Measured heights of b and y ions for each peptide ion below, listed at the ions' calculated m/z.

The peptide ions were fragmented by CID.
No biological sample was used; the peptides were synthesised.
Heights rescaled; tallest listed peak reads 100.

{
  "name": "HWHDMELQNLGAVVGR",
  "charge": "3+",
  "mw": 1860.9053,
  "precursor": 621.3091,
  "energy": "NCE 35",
  "masses": [175.119, 215.642, 232.140, 251.161, 279.672, 288.619, 324.146, 331.209, 336.214, 354.140, 393.235, 418.661, 430.277, 457.264, 461.204, 475.203, 501.314, 513.806, 539.232, 558.336, 576.231, 578.328, 596.254, 643.848, 652.796, 671.420, 681.306, 701.361, 707.272, 716.825, 766.359, 769.891, 785.463, 815.893, 836.314, 844.404, 862.930, 913.521, 949.398, 1026.605, 1077.457, 1155.648, 1191.500, 1304.584, 1401.715, 1432.643],
  "heights": [1, 1, 4, 1, 1, 1, 1, 8, 1, 1, 1, 3, 12, 2, 3, 10, 10, 2, 36, 72, 3, 1, 49, 7, 100, 11, 16, 1, 2, 19, 14, 1, 18, 14, 5, 2, 2, 4, 5, 1, 4, 1, 1, 1, 1, 1],
  "ion": ["y1", "y4²⁺", "y2", "y5²⁺", "y6²⁺", "b4²⁺", "b2", "y3", "y7²⁺", "b5²⁺", "y8²⁺", "b6²⁺", "y4", "y9²⁺", "b3", "b7²⁺", "y5", "y10²⁺", "b8²⁺", "y6", "b4", "y11²⁺", "b9²⁺", "y12²⁺", "b10²⁺", "y7", "b11²⁺", "y13²⁺", "b5", "b12²⁺", "b13²⁺", "y14²⁺", "y8", "b14²⁺", "b6", "b15²⁺", "y15²⁺", "y9", "b7", "y10", "b8", "y11", "b9", "b10", "y13", "b12"]
}

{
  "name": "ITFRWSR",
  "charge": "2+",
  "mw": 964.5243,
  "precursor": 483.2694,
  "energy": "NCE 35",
  "masses": [175.119, 215.139, 259.658, 262.151, 302.669, 362.207, 376.204, 396.214, 426.727, 448.230, 518.309, 604.331, 704.388, 751.400, 791.420, 852.448],
  "heights": [61, 29, 1, 22, 12, 2, 49, 9, 69, 100, 42, 6, 21, 13, 92, 7],
  "ion": ["y1", "b2", "b4²⁺", "y2", "y4²⁺", "b3", "y5²⁺", "b6²⁺", "y6²⁺", "y3", "b4", "y4", "b5", "y5", "b6", "y6"]
}

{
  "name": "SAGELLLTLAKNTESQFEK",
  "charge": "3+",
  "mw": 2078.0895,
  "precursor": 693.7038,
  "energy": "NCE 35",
  "masses": [212.116, 216.098, 276.145, 276.155, 345.140, 384.182, 423.224, 434.706, 458.225, 491.727, 551.282, 555.775, 571.309, 591.293, 606.353, 638.314, 647.836, 656.877, 684.393, 698.359, 721.398, 754.901, 764.914, 767.357, 785.440, 811.443, 828.944, 868.405, 898.524, 902.478, 932.507, 966.999, 969.562, 982.448, 1097.656, 1110.543, 1181.580, 1211.699, 1312.747, 1395.711, 1441.790, 1528.822],
  "heights": [1, 2, 1, 1, 10, 1, 6, 2, 11, 2, 6, 20, 16, 25, 9, 36, 16, 12, 11, 1, 17, 40, 3, 19, 7, 96, 3, 100, 5, 4, 25, 6, 11, 23, 3, 1, 1, 3, 1, 1, 1, 1],
  "ion": ["y3²⁺", "b3", "y4²⁺", "y2", "b4", "y6²⁺", "y3", "y7²⁺", "b5", "y8²⁺", "y4", "y9²⁺", "b6", "y10²⁺", "b12²⁺", "y5", "y11²⁺", "b13²⁺", "b7", "y12²⁺", "b14²⁺", "y13²⁺", "b15²⁺", "y6", "b8", "y14²⁺", "b16²⁺", "y7", "b9", "b17²⁺", "y16²⁺", "b18²⁺", "b10", "y8", "b11", "y9", "y10", "b12", "b13", "y12", "b14", "b15"]
}

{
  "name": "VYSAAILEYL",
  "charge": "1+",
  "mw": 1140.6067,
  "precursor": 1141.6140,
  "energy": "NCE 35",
  "masses": [350.171, 421.208, 424.208, 492.245, 537.292, 605.329, 650.376, 718.413, 721.413, 847.456, 879.482, 1010.519],
  "heights": [1, 1, 1, 1, 5, 18, 5, 10, 1, 44, 14, 100],
  "ion": ["b3", "b4", "y3", "b5", "y4", "b6", "y5", "b7", "y6", "b8", "y8", "b9"]
}

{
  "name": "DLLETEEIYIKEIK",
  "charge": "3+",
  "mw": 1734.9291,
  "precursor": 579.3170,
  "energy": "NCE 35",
  "masses": [195.123, 229.118, 259.171, 260.197, 315.713, 342.202, 389.239, 397.245, 453.787, 471.245, 517.334, 518.308, 572.293, 582.829, 630.419, 633.353, 674.356, 697.874, 701.335, 738.877, 793.482, 795.419, 810.958, 830.378, 906.566, 943.462, 1035.609, 1106.525, 1219.609, 1265.699, 1347.704, 1476.747],
  "heights": [1, 41, 1, 5, 1, 17, 1, 5, 5, 9, 2, 4, 2, 1, 1, 35, 2, 100, 1, 4, 1, 1, 1, 1, 1, 1, 1, 1, 1, 1, 1, 1],
  "ion": ["y3²⁺", "b2", "y4²⁺", "y2", "y5²⁺", "b3", "y3", "y6²⁺", "y7²⁺", "b4", "y4", "y8²⁺", "b5", "y9²⁺", "y5", "y10²⁺", "b11²⁺", "y11²⁺", "b6", "b12²⁺", "y6", "b13²⁺", "y13²⁺", "b7", "y7", "b8", "y8", "b9", "b10", "y10", "b11", "b12"]
}

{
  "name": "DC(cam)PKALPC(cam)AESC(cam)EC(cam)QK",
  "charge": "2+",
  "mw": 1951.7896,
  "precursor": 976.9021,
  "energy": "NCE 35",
  "masses": [276.065, 373.118, 435.202, 501.213, 506.197, 507.231, 564.245, 572.250, 586.212, 634.739, 685.334, 691.281, 695.283, 724.275, 782.387, 790.847, 811.307, 839.373, 839.820, 903.849, 919.389, 940.350, 942.417, 1011.387, 1013.454, 1142.497, 1171.418, 1229.529, 1268.470, 1381.554, 1389.560, 1452.592, 1518.602, 1580.687, 1677.739, 1678.633, 1806.691],
  "heights": [1, 1, 2, 1, 1, 1, 1, 8, 1, 1, 20, 1, 1, 2, 1, 4, 9, 32, 32, 1, 55, 4, 2, 4, 1, 5, 3, 1, 100, 23, 1, 16, 3, 1, 2, 2, 1],
  "ion": ["b2", "b3", "y3", "b4", "y8²⁺", "b9²⁺", "y4", "b5", "y9²⁺", "y10²⁺", "b6", "y11²⁺", "b12²⁺", "y5", "b7", "y13²⁺", "y6", "y14²⁺", "b14²⁺", "b15²⁺", "y15²⁺", "y7", "b8", "y8", "b9", "b10", "y9", "b11", "y10", "y11", "b12", "y12", "b13", "y13", "y14", "b14", "b15"]
}

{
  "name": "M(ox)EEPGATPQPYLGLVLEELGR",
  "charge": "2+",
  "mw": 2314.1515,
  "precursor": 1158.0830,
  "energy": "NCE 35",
  "masses": [345.224, 406.128, 474.267, 503.181, 560.202, 603.310, 631.239, 631.361, 716.394, 732.287, 792.443, 815.462, 829.340, 842.967, 878.486, 928.546, 955.523, 957.398, 985.568, 1020.044, 1054.451, 1084.565, 1098.652, 1217.514, 1261.715, 1330.598, 1358.768, 1387.620, 1486.826, 1500.704, 1583.879, 1599.772, 1684.927, 1712.856, 1755.964, 1812.985, 1841.899, 1910.038, 1970.942],
  "heights": [1, 4, 4, 1, 2, 4, 7, 7, 11, 16, 5, 7, 2, 5, 4, 7, 100, 11, 16, 9, 2, 2, 9, 2, 2, 7, 35, 5, 6, 4, 72, 4, 21, 2, 8, 1, 2, 8, 1],
  "ion": ["y3", "b3", "y4", "b4", "b5", "y5", "b6", "y11²⁺", "y6", "b7", "y14²⁺", "y7", "b8", "y15²⁺", "y16²⁺", "y8", "y18²⁺", "b9", "y9", "y19²⁺", "b10", "y20²⁺", "y10", "b11", "y11", "b12", "y12", "b13", "y13", "b14", "y14", "b15", "y15", "b16", "y16", "y17", "b17", "y18", "b18"]
}

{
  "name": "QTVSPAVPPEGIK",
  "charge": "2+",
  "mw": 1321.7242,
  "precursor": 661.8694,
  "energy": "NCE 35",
  "masses": [230.114, 260.197, 317.218, 320.687, 329.182, 370.221, 416.214, 446.261, 454.266, 497.782, 513.267, 543.314, 547.316, 584.304, 640.366, 683.372, 739.435, 780.425, 810.472, 877.478, 907.525, 994.557, 1006.520, 1063.542, 1093.625, 1176.626, 1194.673],
  "heights": [3, 1, 2, 1, 2, 1, 6, 1, 10, 2, 1, 1, 1, 2, 100, 20, 5, 1, 1, 1, 23, 17, 2, 1, 6, 2, 1],
  "ion": ["b2", "y2", "y3", "y6²⁺", "b3", "y7²⁺", "b4", "y4", "y9²⁺", "y10²⁺", "b5", "y5", "y11²⁺", "b6", "y6", "b7", "y7", "b8", "y8", "b9", "y9", "y10", "b10", "b11", "y11", "b12", "y12"]
}

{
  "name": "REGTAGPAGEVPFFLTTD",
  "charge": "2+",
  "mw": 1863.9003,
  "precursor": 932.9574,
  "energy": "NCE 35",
  "masses": [286.151, 336.140, 343.172, 399.199, 444.220, 449.224, 463.720, 513.254, 515.257, 572.279, 596.293, 635.315, 669.331, 708.849, 740.369, 743.361, 765.391, 797.390, 815.915, 840.414, 866.439, 926.433, 939.482, 1025.501, 1068.525, 1122.554, 1125.546, 1196.583, 1269.622, 1293.636, 1350.658, 1416.691, 1421.695, 1522.742, 1529.775, 1579.764, 1630.822],
  "heights": [1, 3, 1, 1, 1, 3, 1, 1, 4, 3, 6, 1, 1, 6, 7, 2, 35, 5, 47, 82, 18, 7, 2, 100, 1, 2, 4, 1, 15, 3, 4, 18, 1, 1, 15, 1, 1],
  "ion": ["b2", "y3", "b3", "b9²⁺", "b4", "y4", "b10²⁺", "b11²⁺", "b5", "b6", "y5", "b13²⁺", "b7", "b14²⁺", "b8", "y6", "b15²⁺", "b9", "b16²⁺", "y7", "b17²⁺", "b10", "y8", "b11", "y9", "b12", "y10", "y11", "b13", "y12", "y13", "b14", "y14", "y15", "b15", "y16", "b16"]
}

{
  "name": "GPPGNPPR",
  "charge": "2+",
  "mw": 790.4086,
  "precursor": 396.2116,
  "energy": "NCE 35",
  "masses": [155.081, 175.119, 252.134, 272.172, 309.156, 319.174, 369.224, 423.199, 483.267, 520.251, 540.289, 617.304, 637.342, 734.394],
  "heights": [23, 1, 7, 3, 3, 25, 30, 17, 5, 1, 12, 1, 100, 1],
  "ion": ["b2", "y1", "b3", "y2", "b4", "y6²⁺", "y3", "b5", "y4", "b6", "y5", "b7", "y6", "y7"]
}

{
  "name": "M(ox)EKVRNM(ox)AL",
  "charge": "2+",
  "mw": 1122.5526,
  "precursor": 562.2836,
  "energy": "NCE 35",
  "masses": [203.139, 277.085, 330.679, 350.174, 360.197, 387.700, 405.180, 424.245, 461.218, 488.766, 496.736, 504.249, 620.318, 660.350, 719.387, 774.393, 847.482, 921.428, 976.524],
  "heights": [3, 20, 1, 5, 7, 3, 8, 62, 38, 29, 100, 31, 66, 12, 77, 6, 29, 2, 2],
  "ion": ["y2", "b2", "b5²⁺", "y3", "y6²⁺", "b6²⁺", "b3", "y7²⁺", "b7²⁺", "y8²⁺", "b8²⁺", "b4", "y5", "b5", "y6", "b6", "y7", "b7", "y8"]
}

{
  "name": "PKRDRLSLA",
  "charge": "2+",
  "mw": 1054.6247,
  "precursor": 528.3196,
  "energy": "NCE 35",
  "masses": [203.139, 226.155, 249.145, 280.182, 290.171, 327.196, 382.256, 383.738, 415.746, 427.254, 483.796, 497.283, 559.356, 653.384, 674.383, 766.468, 830.484, 853.500, 958.579, 966.584],
  "heights": [5, 9, 1, 1, 2, 23, 17, 11, 23, 25, 100, 89, 81, 4, 39, 2, 3, 3, 1, 1],
  "ion": ["y2", "b2", "b4²⁺", "y5²⁺", "y3", "b5²⁺", "b3", "b6²⁺", "y7²⁺", "b7²⁺", "b8²⁺", "b4", "y5", "b5", "y6", "b6", "y7", "b7", "y8", "b8"]
}

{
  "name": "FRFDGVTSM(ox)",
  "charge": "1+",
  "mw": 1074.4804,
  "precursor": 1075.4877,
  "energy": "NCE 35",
  "masses": [304.177, 354.133, 451.245, 510.223, 566.272, 623.294, 625.250, 722.362, 772.318, 823.410, 910.442, 928.419],
  "heights": [1, 1, 1, 1, 100, 2, 1, 2, 1, 3, 13, 8],
  "ion": ["b2", "y3", "b3", "y5", "b4", "b5", "y6", "b6", "y7", "b7", "b8", "y8"]
}